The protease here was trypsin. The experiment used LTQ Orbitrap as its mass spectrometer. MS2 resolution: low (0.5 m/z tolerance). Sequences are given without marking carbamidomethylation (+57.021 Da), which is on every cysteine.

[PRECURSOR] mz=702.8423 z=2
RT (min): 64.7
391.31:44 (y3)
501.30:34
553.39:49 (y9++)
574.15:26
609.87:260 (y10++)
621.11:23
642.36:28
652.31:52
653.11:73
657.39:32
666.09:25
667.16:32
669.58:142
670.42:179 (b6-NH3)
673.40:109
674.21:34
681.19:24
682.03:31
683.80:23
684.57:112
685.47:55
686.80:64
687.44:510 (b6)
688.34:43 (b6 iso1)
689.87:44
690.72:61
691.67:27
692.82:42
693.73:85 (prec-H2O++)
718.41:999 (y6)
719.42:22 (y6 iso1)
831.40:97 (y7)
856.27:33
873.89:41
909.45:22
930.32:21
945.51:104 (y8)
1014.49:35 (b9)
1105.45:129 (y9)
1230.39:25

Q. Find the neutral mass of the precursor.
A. Mass (neutral) 1403.670 Da, computed as (m/z − 1.00728) × 2.

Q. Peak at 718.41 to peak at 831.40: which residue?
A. Subtraction gives 112.99, which matches the residue mass of leucine or isoleucine (L/I) (113.08).

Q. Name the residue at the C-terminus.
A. Arginine [R].

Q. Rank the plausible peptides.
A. SVICNIPTESER
Estimated confidence: 0.99

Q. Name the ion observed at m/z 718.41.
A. What appears at m/z 718.41 is y6, namely the last 6 residues (PTESER), charge 1+.